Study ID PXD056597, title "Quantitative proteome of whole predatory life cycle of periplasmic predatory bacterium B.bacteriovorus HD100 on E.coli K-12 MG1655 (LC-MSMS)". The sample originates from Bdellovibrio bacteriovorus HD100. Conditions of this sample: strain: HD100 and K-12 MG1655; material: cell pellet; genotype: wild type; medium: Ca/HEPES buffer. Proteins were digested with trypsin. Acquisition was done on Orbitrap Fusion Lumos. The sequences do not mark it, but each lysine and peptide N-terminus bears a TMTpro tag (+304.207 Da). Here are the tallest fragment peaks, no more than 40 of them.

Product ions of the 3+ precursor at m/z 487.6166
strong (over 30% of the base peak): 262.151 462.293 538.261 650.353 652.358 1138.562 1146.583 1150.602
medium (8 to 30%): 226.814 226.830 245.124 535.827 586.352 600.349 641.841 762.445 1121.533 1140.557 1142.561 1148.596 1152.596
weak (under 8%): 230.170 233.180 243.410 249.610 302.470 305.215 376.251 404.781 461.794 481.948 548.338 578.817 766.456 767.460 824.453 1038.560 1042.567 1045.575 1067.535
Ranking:
1) AKDFESR (prob. 95%)
Mods: only the fixed ones
Mass error: -0.0 ppm
Share of listed intensity explained: 30%
Protein match: Ribonuclease Y 1 (rny1, Q6MNQ3)
Protein's organism: Bdellovibrio bacteriovorus
Precursor neutral mass: 1459.828 Da
Annotated peaks: y2+ 262.151; y4+ 538.261; b1+ 376.251; b2++ 404.781; b3++ 462.293; b4++ 535.827; b5++ 600.349; y2-NH3+ 245.124; intact tag 305.215